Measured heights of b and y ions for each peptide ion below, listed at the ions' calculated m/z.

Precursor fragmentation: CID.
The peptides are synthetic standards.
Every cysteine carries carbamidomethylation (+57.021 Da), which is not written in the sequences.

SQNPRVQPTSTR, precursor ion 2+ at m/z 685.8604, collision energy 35
216.0979	151	b2
276.1666	41	y2
330.1408	44	b3
345.1825	17	y6++
363.1987	58	y3
427.1936	8	b4
454.2408	3	b8++
464.2463	120	y4
472.7672	22	y8++
504.7647	56	b9++
521.2936	999	y9++
548.2807	22	b10++
561.2991	795	y5
578.3151	137	y10++
583.2947	236	b5
598.8046	21	b11++
642.3444	81	y11++
682.3631	4	b6
689.3577	85	y6
788.4261	468	y7
810.4217	886	b7
907.4744	22	b8
944.5272	6	y8
1008.5221	239	b9
1041.5800	13	y9
1095.5542	161	b10
1196.6018	314	b11

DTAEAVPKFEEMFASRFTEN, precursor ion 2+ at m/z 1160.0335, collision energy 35
363.1510	7	y3
417.1616	30	b4
488.1987	285	b5
510.2195	16	y4
587.2672	269	b6
609.2878	13	b11++
616.2742	13	y10++
666.3206	74	y5
684.3199	26	b7
748.3423	21	b13++
753.3526	126	y6
754.3297	40	y12++
812.4149	34	b8
818.3772	51	y13++
824.3897	136	y7
827.3769	20	b15++
866.9036	635	y14++
905.4274	120	b16++
916.4378	168	y15++
951.9564	147	y16++
959.4833	70	b9
971.4581	158	y8
978.9617	72	b17++
1016.4777	68	y17++
1029.4855	106	b18++
1051.9962	69	y18++
1088.5259	81	b10
1094.0068	712	b19++
1102.4987	999	y9
1102.5200	999	y19++

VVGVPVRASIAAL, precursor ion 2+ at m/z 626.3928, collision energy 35
199.1441	60	b2
203.1390	22	y2
256.1656	143	b3
274.1761	26	y3
351.2189	1	y7++
355.2340	293	b4
387.2602	18	y4
433.2664	18	b9++
449.2794	61	y9++
452.2867	12	b5
474.2922	7	y5
489.8084	27	b10++
498.8137	9	y10++
525.3269	173	b11++
527.3244	63	y11++
545.3293	9	y6
560.8455	505	b12++
576.8586	12	y12++
701.4304	18	y7
707.4563	17	b7
778.4934	17	b8
800.4988	8	y8
865.5254	50	b9
897.5516	999	y9
978.6095	139	b10
996.6201	8	y10
1049.6466	113	b11
1053.6415	131	y11
1120.6837	19	b12
1152.7100	1	y12

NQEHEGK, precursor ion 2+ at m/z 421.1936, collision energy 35
147.1128	31	y1
204.1343	299	y2
243.1088	304	b2
300.1428	6	y5++
319.6301	4	b5++
333.1768	169	y3
348.1408	15	b6++
364.1721	315	y6++
372.1514	134	b3
470.2358	316	y4
509.2103	139	b4
599.2784	999	y5
638.2529	493	b5
695.2744	89	b6
727.3369	45	y6

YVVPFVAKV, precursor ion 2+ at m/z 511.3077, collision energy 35
246.1812	48	y2
263.1390	662	b2
282.1812	3	y5++
317.2183	118	y3
330.7076	26	y6++
362.2074	389	b3
380.2418	122	y7++
416.2867	11	y4
452.7682	62	b8++
459.2602	7	b4
563.3552	14	y5
606.3286	8	b5
660.4079	999	y6
705.3970	38	b6
759.4763	777	y7
776.4341	104	b7
858.5447	18	y8
904.5291	30	b8

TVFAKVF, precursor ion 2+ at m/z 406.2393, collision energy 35
166.0863	9	y1
201.1234	400	b2
265.1547	4	y2
274.1656	1	b5++
306.1812	25	y5++
323.6998	1	b6++
348.1918	38	b3
355.7154	5	y6++
393.2496	10	y3
419.2289	2	b4
464.2867	38	y4
547.3239	4	b5
611.3552	999	y5
646.3923	21	b6
710.4236	2	y6

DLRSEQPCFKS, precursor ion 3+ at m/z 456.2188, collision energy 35
191.1103	1	y3++
193.1133	7	b3++
229.1183	99	b2
234.1448	24	y2
271.1256	1	y4++
301.1506	54	b5++
319.6520	990	y5++
365.1799	999	b6++
381.2133	71	y3
383.6812	52	y6++
385.2194	60	b3
448.2025	243	y7++
472.2514	46	b4
491.7186	29	y8++
493.7216	55	b8++
541.2439	76	y4
567.2559	94	b9++
569.7691	320	y9++
601.2940	116	b5
631.3033	235	b10++
638.2966	996	y5
729.3526	430	b6
766.3552	13	y6
826.4053	4	b7
986.4360	2	b8
1133.5044	18	b9

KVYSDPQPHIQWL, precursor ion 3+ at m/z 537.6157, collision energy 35
196.1206	1	b3++
228.1707	3	b2
297.1501	1	b5++
318.1812	89	y2
345.6765	7	b6++
391.2340	4	b3
397.2214	10	y6++
409.7058	27	b7++
446.2398	13	y3
458.2322	21	b8++
461.2507	2	y7++
478.2660	4	b4
509.7771	78	y8++
526.7616	12	b9++
559.3239	3	y4
567.2905	1	y9++
583.3036	16	b10++
593.2930	83	b5
610.8066	2	y10++
647.3329	515	b11++
690.3457	4	b6
692.3383	5	y11++
696.3828	2	y5
740.3726	999	b12++
793.4355	39	y6
818.4043	10	b7
915.4570	1	b8
921.4941	1	y7
1018.5469	1	y8
1052.5160	1	b9
1165.6000	1	b10
1293.6586	1	b11

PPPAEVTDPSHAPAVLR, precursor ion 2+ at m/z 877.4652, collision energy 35
288.2030	5	y2
292.1656	1	b3
363.2027	23	b4
387.2714	4	y3
425.7483	1	y8++
458.3085	3	y4
492.2453	33	b5
531.7881	2	y10++
555.3613	79	y5
564.7697	4	b11++
582.3120	4	y11++
591.3137	31	b6
600.2882	4	b12++
626.3984	56	y6
631.8462	4	y12++
648.8146	4	b13++
684.3331	5	b14++
692.3614	23	b7
696.3675	10	y13++
731.8860	8	y14++
733.8674	7	b15++
763.4573	31	y7
780.4125	284	y15++
790.4094	12	b16++
807.3883	522	b8
828.9388	625	y16++
850.4894	13	y8
904.4411	1	b9
947.5421	999	y9
991.4731	4	b10
1062.5691	59	y10
1128.5320	29	b11
1163.6167	106	y11
1199.5691	51	b12
1262.6852	57	y12
1296.6219	1	b13
1367.6591	3	b14
1391.7278	18	y13
1462.7649	10	y14
1466.7274	6	b15
1559.8176	95	y15
1579.8115	14	b16
1656.8704	4	y16

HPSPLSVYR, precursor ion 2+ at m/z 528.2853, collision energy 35
175.1190	107	y1
210.1055	7	b4++
235.1190	934	b2
310.1635	1	b6++
322.1510	33	b3
338.1823	12	y2
367.7134	199	y6++
411.2294	27	y7++
419.2037	3	b4
437.2507	11	y3
441.2294	15	b8++
459.7558	999	y8++
524.2827	8	y4
619.3198	9	b6
637.3668	13	y5
718.3882	15	b7
734.4196	418	y6
821.4516	783	y7
881.4516	75	b8
918.5043	364	y8

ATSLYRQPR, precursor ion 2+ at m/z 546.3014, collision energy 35
173.0921	319	b2
175.1190	319	y1
260.1241	119	b3
272.1717	861	y2
278.6693	87	y4++
360.2010	127	y5++
373.2082	134	b4
400.2303	999	y3
410.7192	25	b7++
416.7430	346	y6++
459.2456	36	b8++
460.2591	709	y7++
510.7829	397	y8++
556.3314	84	y4
692.3726	950	b6
719.3947	192	y5
820.4312	985	b7
832.4788	32	y6
917.4839	338	b8
919.5108	120	y7
1020.5585	2	y8

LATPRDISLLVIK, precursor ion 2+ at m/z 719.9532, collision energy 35
260.1969	204	y2
286.1761	68	b3
336.7364	9	y6++
359.2653	133	y3
383.2289	13	b4
384.2242	5	b7++
393.2784	3	y7++
472.3493	69	y4
484.2822	182	b9++
539.3300	48	b5
540.8242	251	b10++
577.3688	84	y10++
585.4334	230	y5
590.3585	150	b11++
627.8926	76	y11++
654.3569	187	b6
663.4112	109	y12++
672.4655	123	y6
767.4410	63	b7
785.5495	150	y7
854.4730	107	b8
900.5764	44	y8
967.5571	367	b9
1056.6776	7	y9
1080.6411	527	b10
1153.7303	45	y10
1179.7096	999	b11
1254.7780	12	y11
1292.7937	429	b12

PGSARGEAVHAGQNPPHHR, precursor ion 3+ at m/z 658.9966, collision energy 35
225.1220	21	y3++
235.1295	5	b5++
242.1135	4	b3
312.1779	63	y2
313.1506	24	b4
322.1748	45	y5++
328.1616	13	b7++
363.6801	20	b8++
379.1963	16	y6++
443.2256	41	y7++
449.2368	21	y3
469.2518	78	b5
471.7363	26	y8++
481.7438	350	b10++
507.2548	196	y9++
517.2623	386	b11++
546.2896	363	y4
575.7843	254	y10++
609.8024	408	b13++
625.3185	120	y11++
643.3423	999	y5
655.3158	15	b7
666.8238	257	b14++
715.3502	157	b15++
725.3583	14	y13++
726.3529	98	b8
753.8691	43	y14++
757.3853	286	y6
763.8766	14	b16++
825.4213	505	b9
831.9196	12	y15++
832.4060	203	b17++
867.4382	3	y16++
885.4438	77	y7
900.9355	397	b18++
910.9542	11	y17++
942.4653	373	y8
962.4802	232	b10
1013.5024	211	y9
1033.5173	51	b11
1090.5388	18	b12
1150.5613	4	y10
1218.5974	12	b13
1332.6404	39	b14
1429.6931	2	b15

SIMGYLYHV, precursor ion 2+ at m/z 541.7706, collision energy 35
201.1234	127	b2
255.1452	28	y2
266.1499	4	y4++
332.1638	44	b3
347.6816	4	y5++
376.1923	46	y6++
389.1853	24	b4
418.2085	67	y3
483.2311	999	b8++
498.2546	43	y8++
531.2925	75	y4
552.2487	10	b5
665.3327	38	b6
694.3559	49	y5
751.3774	296	y6
828.3961	13	b7
882.4178	533	y7
965.4550	37	b8